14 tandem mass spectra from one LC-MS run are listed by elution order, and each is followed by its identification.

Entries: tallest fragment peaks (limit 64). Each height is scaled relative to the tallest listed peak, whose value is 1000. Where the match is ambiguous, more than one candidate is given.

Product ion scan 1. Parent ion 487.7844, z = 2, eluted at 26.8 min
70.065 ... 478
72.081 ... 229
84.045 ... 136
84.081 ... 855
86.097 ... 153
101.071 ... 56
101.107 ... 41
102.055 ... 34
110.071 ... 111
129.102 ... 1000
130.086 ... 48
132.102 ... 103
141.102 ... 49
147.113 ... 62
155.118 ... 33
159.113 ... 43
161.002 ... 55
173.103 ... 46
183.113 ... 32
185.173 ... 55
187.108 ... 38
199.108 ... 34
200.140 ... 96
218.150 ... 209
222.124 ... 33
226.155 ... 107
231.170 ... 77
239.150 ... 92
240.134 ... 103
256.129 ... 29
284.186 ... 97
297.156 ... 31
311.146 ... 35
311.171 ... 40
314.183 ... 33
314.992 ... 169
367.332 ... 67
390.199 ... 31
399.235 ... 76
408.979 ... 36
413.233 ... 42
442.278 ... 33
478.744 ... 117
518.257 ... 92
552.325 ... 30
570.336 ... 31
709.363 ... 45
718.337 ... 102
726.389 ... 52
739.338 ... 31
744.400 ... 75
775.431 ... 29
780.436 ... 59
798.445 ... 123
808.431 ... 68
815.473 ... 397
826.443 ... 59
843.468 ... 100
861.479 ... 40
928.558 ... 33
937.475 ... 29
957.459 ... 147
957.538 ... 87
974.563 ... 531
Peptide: KANKQSSVL, almost certain
Interpreted peaks: immonium K-NH3 (84.081), parent (974.563), a8 (815.473), immonium V (72.081), immonium L/I (86.097), immonium Q-NH3 (84.045), y1 (132.102), b8 (843.468), b2 (200.140), y2 (231.170), b7 (744.400), b8-NH3 (826.443), immonium Q (101.071), b7-H2O (726.389), b8-H2O 2+ (413.233), a1 (101.107), b3 (314.183), b4 (442.278), b2-NH3 (183.113), b3-NH3 (297.156), b5 (570.336), b5-H2O (552.325), y7 (775.431)

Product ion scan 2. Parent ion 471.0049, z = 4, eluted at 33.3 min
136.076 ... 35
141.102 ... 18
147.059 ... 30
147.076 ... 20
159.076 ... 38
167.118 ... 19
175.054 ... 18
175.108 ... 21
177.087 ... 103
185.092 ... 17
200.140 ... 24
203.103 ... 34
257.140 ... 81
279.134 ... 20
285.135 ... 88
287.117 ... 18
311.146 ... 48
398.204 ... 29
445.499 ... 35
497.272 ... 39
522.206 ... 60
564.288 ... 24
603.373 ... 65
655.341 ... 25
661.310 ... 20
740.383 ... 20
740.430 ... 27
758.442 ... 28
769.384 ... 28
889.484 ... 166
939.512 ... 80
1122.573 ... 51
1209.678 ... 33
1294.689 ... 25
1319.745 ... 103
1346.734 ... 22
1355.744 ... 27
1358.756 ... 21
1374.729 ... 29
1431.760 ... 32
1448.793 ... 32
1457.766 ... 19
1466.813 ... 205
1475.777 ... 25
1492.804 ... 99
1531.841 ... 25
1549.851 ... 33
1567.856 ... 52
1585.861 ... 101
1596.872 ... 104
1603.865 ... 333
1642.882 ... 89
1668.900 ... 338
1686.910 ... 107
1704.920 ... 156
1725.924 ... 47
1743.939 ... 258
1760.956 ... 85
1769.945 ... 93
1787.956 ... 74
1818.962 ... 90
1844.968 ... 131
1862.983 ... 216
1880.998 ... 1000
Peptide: HFWGLRVRGQHTKTTG, highly likely
Interpreted peaks: parent (1880.998), b13 (1603.865), y15 (1743.939), b14 (1704.920), b14-H2O (1686.910), y14 (1596.872), y2 (177.087), b13-H2O (1585.861), b2 (285.135), a2 (257.140), b15-H2O (1787.956), y15-H2O (1725.924), y2-H2O (159.076), b11 (1374.729), b12 (1475.777), a11 (1346.734), b12-H2O (1457.766)

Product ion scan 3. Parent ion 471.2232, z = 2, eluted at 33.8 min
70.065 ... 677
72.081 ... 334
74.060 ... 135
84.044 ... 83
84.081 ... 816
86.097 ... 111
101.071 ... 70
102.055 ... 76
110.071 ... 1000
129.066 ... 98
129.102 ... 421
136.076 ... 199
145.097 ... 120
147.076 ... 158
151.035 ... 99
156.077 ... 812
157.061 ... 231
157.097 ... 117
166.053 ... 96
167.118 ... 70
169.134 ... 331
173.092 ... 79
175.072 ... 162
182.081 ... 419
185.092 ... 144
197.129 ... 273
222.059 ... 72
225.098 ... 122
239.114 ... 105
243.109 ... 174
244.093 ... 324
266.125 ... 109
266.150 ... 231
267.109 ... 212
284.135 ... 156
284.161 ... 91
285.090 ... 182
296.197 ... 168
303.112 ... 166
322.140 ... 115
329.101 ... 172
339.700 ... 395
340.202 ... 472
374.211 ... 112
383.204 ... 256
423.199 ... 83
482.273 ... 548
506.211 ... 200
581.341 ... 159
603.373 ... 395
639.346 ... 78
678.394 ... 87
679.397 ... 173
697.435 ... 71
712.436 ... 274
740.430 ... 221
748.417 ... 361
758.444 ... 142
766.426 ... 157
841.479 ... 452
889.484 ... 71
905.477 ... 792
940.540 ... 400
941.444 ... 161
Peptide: TAKSPATCY, highly likely
Interpreted peaks: immonium K-NH3 (84.081), immonium P (70.065), y1 (182.081), immonium Y (136.076), y2 (285.090), parent (941.444), a1 (74.060), a2 (145.097), b3-NH3 (284.161), b2 (173.092), b7-H2O (639.346)

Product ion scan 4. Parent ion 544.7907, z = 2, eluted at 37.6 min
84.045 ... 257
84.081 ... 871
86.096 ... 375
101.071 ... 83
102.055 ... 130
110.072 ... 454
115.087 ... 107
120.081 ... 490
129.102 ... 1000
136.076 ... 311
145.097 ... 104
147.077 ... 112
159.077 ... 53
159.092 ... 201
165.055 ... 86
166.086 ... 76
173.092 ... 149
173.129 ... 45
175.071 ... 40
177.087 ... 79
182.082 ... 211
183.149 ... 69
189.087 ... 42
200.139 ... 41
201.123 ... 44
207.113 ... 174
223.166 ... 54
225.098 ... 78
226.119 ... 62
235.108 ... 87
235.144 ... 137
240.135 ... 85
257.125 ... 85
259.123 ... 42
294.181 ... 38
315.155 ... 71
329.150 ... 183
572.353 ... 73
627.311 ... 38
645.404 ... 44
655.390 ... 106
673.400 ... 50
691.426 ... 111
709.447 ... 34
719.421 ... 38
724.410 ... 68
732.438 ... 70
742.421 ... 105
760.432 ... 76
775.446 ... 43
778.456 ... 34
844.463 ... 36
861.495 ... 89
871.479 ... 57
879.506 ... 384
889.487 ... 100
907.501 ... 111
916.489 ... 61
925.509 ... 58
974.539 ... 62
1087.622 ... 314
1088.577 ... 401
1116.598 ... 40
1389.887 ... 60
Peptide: RSKTVTSFY, highly likely
Interpreted peaks: immonium K-NH3 (84.081), immonium F (120.081), parent (1088.577), a8 (879.506), immonium Y (136.076), y1 (182.082), y2 (329.150), b8 (907.501), b6-H2O (655.390), b7-H2O (742.421), b8-H2O (889.487), b7 (760.432), b5 (572.353), a7 (732.438), b6 (673.400), a6 (645.404)

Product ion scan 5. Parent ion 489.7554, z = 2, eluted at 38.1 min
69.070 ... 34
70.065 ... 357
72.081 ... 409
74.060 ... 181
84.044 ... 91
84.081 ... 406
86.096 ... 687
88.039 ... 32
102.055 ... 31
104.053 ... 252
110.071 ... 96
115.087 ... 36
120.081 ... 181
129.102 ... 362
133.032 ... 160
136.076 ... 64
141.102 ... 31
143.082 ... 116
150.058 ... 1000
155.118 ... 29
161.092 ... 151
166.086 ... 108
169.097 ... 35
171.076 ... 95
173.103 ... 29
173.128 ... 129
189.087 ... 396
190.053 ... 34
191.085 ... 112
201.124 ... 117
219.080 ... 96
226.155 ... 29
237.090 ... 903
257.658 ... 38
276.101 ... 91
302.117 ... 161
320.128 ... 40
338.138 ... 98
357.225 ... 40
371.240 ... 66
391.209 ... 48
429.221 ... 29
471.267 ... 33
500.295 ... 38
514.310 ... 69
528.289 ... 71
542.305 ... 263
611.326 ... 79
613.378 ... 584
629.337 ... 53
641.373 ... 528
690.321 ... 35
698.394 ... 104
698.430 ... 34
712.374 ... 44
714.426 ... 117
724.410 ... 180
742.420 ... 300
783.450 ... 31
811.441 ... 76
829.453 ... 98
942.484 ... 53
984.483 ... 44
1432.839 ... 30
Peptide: ISRNAVTSM, almost certain
Interpreted peaks: y1 (150.058), y2 (237.090), immonium L/I (86.096), a6 (613.378), b6 (641.373), immonium V (72.081), TS internal (189.087), b7 (742.420), b5 (542.305), immonium M (104.053), immonium T (74.060), b7-H2O (724.410), TS-CO internal (161.092), a2 (173.128), b2 (201.124), a7 (714.426), y3 (338.138), b8 (829.453), y2-H2O (219.080), TS-H2O internal (171.076), b8-H2O (811.441), a5 (514.310), b3 (357.225), y3-H2O (320.128), b4 (471.267), SRNA internal (429.221)

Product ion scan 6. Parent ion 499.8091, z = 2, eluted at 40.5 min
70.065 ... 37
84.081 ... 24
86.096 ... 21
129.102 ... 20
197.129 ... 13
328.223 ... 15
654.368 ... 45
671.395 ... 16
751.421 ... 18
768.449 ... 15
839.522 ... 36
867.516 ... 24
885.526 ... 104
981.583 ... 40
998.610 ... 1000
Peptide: RSRSLAPVL, highly likely
Interpreted peaks: parent (998.610), b6-NH3 (654.368), immonium P (70.065), a8 (839.522), b8 (867.516), immonium L/I (86.096), b7-NH3 (751.421), b6 (671.395), b7 (768.449), y3 (328.223)

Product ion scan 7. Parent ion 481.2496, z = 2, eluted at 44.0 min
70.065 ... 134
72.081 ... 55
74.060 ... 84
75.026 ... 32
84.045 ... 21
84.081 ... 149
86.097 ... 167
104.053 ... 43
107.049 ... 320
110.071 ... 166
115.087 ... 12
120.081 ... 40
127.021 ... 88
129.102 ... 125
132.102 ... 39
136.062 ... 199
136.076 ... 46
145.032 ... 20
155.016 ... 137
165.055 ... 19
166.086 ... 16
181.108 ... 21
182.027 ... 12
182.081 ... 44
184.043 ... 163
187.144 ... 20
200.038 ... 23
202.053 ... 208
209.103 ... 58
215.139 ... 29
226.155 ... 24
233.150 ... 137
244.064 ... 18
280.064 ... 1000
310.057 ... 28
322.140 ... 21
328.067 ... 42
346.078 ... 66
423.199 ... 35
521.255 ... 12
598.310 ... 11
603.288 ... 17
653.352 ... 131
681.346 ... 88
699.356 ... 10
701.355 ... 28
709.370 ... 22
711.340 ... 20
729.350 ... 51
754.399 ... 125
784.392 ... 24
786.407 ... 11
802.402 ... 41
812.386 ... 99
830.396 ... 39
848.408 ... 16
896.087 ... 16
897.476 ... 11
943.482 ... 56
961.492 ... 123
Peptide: HAKGFGMTL, almost certain
Interpreted peaks: immonium L/I (86.097), immonium H (110.071), immonium K-NH3 (84.081), y2 (233.150), parent (961.492), b8-H2O (812.386), immonium T (74.060), b2 (209.103), b7 (729.350), immonium M (104.053), a8 (802.402), immonium F (120.081), y1 (132.102), b8 (830.396), y2-H2O (215.139), a7 (701.355), a2 (181.108), b7-H2O (711.340), b6 (598.310)

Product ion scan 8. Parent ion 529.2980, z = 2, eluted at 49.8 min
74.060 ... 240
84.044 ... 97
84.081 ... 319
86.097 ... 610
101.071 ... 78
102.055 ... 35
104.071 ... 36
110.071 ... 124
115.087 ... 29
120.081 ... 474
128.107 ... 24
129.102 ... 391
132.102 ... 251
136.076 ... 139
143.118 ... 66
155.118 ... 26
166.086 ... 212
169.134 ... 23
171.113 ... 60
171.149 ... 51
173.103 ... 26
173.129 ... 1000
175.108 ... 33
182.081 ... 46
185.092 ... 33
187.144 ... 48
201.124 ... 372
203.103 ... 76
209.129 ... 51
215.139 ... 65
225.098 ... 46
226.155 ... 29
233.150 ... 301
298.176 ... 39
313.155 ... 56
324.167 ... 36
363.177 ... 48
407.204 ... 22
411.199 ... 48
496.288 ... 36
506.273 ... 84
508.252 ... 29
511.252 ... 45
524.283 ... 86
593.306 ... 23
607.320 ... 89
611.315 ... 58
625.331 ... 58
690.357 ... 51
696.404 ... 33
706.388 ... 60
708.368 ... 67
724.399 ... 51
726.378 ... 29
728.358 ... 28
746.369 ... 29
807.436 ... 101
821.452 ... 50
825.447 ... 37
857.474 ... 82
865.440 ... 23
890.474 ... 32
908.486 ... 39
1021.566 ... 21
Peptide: TVVSHSLTTL, almost certain
Interpreted peaks: a2 (173.129), immonium L/I (86.097), b2 (201.124), y2 (233.150), y1 (132.102), a1 (74.060), immonium H (110.071), b8-H2O (807.436), b5 (524.283), b5-H2O (506.273), y8 (857.474), TT internal (203.103), y2-H2O (215.139), b7-H2O (706.388), b6 (611.315), b7 (724.399), VSHS internal (411.199), SH internal (225.098), b9-H2O (908.486), b8 (825.447), a5 (496.288), VSH internal (324.167), a7 (696.404), TT-CO internal (175.108), TT-H2O internal (185.092), b6-H2O (593.306)

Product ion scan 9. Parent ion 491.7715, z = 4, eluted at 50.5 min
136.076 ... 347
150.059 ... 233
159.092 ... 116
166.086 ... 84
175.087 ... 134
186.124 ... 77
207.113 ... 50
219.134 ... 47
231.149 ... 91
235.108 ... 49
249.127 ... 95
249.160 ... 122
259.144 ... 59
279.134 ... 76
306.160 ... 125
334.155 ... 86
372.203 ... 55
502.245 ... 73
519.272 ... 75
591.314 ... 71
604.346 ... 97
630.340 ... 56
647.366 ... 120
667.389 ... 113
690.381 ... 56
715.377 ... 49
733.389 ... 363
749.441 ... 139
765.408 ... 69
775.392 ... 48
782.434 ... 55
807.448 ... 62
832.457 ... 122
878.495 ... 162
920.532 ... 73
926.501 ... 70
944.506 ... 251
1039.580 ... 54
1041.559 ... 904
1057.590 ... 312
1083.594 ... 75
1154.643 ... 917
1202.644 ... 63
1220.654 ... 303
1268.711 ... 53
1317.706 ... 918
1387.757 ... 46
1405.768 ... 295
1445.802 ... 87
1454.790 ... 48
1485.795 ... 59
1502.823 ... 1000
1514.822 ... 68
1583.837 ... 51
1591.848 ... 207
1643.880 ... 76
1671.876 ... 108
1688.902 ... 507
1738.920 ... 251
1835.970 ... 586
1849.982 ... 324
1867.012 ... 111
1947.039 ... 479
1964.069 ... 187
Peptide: KFWGKYLYEIARRHP, almost certain
Interpreted peaks: y12 (1502.823), y10 (1317.706), y9 (1154.643), y8 (1041.559), y14 (1835.970), y13 (1688.902), immonium Y (136.076), parent (1964.069), y7 (878.495), FW-CO internal (306.160), b5 (647.366), immonium W (159.092), y13-NH3 (1671.876), y11 (1445.802), FW internal (334.155), GK internal (186.124), b4 (519.272), b4-NH3 (502.245), y12-NH3 (1485.795), b2-NH3 (259.144), b5-NH3 (630.340), WGK internal (372.203)

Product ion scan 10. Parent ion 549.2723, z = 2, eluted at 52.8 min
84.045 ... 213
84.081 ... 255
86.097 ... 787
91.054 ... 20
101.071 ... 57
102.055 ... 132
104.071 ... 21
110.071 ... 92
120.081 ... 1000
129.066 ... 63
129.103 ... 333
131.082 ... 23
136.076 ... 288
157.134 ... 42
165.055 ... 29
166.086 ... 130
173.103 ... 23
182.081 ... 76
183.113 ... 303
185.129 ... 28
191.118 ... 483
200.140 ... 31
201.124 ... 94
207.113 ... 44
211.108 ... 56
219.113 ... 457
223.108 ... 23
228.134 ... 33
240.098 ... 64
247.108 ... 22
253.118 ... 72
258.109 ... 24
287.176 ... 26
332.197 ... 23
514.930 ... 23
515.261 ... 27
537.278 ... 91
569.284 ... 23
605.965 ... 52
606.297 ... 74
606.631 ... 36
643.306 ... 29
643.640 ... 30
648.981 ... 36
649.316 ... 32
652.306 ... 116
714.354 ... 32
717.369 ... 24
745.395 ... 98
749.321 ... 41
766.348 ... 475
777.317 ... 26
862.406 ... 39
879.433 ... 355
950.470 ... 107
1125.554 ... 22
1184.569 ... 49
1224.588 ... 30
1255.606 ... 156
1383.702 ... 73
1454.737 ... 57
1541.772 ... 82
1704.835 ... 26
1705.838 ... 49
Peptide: FAINDRQSF, almost certain
Interpreted peaks: immonium F (120.081), immonium L/I (86.097), a2 (191.118), y6 (766.348), b2 (219.113), y7 (879.433), immonium Q-NH3 (84.045), y1 (166.086), y5 (652.306), y8 (950.470), y4 (537.278), y2 (253.118), immonium Q (101.071), AI-CO internal (157.134), y6-NH3 (749.321), y7-NH3 (862.406), IN internal (228.134), IN-CO internal (200.140), AI internal (185.129), b6 (717.369), b3 (332.197)

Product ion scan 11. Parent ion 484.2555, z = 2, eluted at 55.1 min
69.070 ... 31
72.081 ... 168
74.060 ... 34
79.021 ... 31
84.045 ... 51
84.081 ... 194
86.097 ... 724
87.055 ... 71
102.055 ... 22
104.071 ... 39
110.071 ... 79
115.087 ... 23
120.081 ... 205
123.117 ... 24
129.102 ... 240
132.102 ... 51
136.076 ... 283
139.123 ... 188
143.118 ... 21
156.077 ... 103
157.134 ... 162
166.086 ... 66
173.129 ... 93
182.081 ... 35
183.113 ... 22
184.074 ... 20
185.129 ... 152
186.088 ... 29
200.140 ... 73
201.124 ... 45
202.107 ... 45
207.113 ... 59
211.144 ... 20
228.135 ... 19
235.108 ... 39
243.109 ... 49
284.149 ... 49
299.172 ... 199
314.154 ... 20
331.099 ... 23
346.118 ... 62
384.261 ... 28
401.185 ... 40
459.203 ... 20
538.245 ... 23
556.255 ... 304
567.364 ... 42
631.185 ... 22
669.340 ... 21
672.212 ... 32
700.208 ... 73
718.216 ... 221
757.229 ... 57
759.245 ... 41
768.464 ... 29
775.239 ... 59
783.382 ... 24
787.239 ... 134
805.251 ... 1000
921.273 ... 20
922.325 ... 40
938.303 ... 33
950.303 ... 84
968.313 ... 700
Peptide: IANLPLCSH, almost certain
Interpreted peaks: immonium L/I (86.097), y5 (556.255), b3 (299.172), a2 (157.134), b2 (185.129), y1 (156.077), immonium H (110.071), immonium N (87.055), y3 (346.118), y2 (243.109), PLCS internal (401.185), y7 (783.382), y5-H2O (538.245), y6 (669.340), PLC internal (314.154), y4 (459.203)

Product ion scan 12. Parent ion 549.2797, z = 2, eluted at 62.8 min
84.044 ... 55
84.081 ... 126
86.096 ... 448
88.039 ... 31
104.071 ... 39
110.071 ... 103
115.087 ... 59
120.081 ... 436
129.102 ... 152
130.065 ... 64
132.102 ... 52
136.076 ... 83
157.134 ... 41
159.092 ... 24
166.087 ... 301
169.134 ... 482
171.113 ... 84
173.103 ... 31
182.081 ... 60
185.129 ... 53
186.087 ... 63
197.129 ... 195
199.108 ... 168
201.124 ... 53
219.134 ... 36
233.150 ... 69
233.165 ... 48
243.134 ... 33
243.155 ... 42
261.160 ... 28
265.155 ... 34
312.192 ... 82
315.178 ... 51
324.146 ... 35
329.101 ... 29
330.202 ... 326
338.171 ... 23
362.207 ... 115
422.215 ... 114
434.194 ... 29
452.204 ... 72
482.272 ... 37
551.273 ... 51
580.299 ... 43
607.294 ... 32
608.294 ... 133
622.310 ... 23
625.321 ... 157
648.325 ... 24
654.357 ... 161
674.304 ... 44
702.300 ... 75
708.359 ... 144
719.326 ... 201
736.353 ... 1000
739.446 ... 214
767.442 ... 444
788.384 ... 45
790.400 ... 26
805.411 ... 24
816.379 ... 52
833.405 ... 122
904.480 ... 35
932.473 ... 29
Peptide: NAVHWQPVF, almost certain
Interpreted peaks: b6 (736.353), immonium F (120.081), y1 (166.087), b6-NH3 (719.326), a6 (708.359), b5 (608.294), b7 (833.405), y3 (362.207), b4 (422.215), immonium H (110.071), HWQ internal (452.204), b2 (186.087), immonium Q-NH3 (84.044), b7-NH3 (816.379), VHWQ internal (551.273), a5 (580.299), a8 (904.480), y2 (265.155), b8 (932.473), a7 (805.411), immonium W (159.092)

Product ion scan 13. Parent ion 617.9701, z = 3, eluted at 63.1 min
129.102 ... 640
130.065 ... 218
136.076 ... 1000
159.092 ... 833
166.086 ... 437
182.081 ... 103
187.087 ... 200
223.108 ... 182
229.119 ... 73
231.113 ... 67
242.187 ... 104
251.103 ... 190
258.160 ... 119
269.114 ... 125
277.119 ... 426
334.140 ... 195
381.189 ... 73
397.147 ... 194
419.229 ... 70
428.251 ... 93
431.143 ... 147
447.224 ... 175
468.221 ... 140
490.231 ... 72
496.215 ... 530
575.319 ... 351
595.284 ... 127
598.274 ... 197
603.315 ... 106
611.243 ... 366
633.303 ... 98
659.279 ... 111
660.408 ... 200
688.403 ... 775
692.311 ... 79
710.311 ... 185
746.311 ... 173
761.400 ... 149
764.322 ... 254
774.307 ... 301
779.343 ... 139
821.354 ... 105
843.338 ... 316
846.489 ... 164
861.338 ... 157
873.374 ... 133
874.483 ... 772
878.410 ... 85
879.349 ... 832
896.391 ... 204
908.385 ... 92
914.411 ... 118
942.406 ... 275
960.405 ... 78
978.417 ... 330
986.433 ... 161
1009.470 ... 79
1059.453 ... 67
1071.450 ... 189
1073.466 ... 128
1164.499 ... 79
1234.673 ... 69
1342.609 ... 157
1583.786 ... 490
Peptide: LKGEFIWVDGSHVDYS, almost certain
Interpreted peaks: immonium Y (136.076), immonium W (159.092), y8 (879.349), b6 (688.403), b7 (874.483), b14 (1583.786), EF internal (277.119), b5 (575.319), y9 (978.417), y7 (764.322), a6 (660.408), GEF internal (334.140), DGSH internal (397.147), y2-H2O (251.103), GEFI internal (447.224), y7-H2O (746.311), a7 (846.489), y8-H2O (861.338), y2 (269.114), b2 (242.187), b4 (428.251), y10 (1164.499), y9-H2O (960.405), GSHV internal (381.189)
Apparently also in the isolation window: YSM(ox)DKAMVEF/2 at m/z 618.77, with y1 (166.086), b7 (843.338), b8 (942.406), y8 (986.433), b9 (1071.450), y9 (1073.466)

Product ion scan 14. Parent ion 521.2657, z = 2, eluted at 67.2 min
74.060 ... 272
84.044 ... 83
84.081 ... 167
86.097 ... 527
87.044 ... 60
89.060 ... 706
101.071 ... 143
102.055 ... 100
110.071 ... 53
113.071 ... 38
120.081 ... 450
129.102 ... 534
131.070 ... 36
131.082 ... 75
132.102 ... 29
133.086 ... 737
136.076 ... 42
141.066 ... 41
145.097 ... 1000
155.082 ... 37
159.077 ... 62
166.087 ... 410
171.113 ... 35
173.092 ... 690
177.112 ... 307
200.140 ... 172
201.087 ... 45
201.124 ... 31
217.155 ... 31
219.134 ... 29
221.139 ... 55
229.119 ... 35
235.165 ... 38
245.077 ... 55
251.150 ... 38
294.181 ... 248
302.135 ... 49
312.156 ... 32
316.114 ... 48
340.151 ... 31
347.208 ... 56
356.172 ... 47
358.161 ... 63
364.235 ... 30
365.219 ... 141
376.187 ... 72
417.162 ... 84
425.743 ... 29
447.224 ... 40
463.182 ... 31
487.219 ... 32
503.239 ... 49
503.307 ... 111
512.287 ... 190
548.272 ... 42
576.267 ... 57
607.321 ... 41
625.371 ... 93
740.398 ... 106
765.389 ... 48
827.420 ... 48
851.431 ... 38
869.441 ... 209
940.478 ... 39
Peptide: TAEDIFAKF, almost certain
Interpreted peaks: a2 (145.097), b2 (173.092), immonium L/I (86.097), immonium F (120.081), y1 (166.087), a1 (74.060), y2 (294.181), y7 (869.441), y4 (512.287), AK internal (200.140), immonium K-NH3 (84.081), y3 (365.219), y6 (740.398), immonium E (102.055), y5 (625.371), b4 (417.162), immonium E-H2O (84.044), DIF internal (376.187), EDI internal (358.161), y3-H2O (347.208), ED internal (245.077), b3 (302.135), AED internal (316.114), AE internal (201.087), DIFA internal (447.224), y8 (940.478), y7-H2O (851.431), b2-H2O (155.082), DI internal (229.119), EDI-H2O internal (340.151), DI-CO internal (201.124)

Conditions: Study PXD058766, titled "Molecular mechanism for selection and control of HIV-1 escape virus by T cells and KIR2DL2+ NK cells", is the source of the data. The study covers Homo sapiens and Human immunodeficiency virus 1. The study examines how HLA-C*12:02-restricted CD8+ T cells select an HIV-1 Pol escape mutant (PolV472A) and how KIR2DL2+ NK cells recognise cells infected with it. HLA class I immunopeptidomes were profiled from CD4.221-C*12:02 cells infected with wild-type NL4-3 or the PolV472A mutant virus, each sample split into odd and even HPLC fraction pools. HLA class I-peptide complexes immunoprecipitated with W6/32 from infected cells, acid-eluted, RP-HPLC pre-fractionated into odd/even pools; nanoLC C18 60 min gradient, Q Exactive HF-X DDA, HCD. Sample conditions: strain: CD4.221-C*12:02; material: B lymphoblastoid cells; treatment: HIV-1 NL4-3 PolV472A infection; genotype: virus Pol V472A mutant; time: 3 days post infection; extract: HLA class I peptides (W6/32 immunoprecipitation); fraction: even fraction pool. The peptides under study were measured in the absence of a protease digestion step.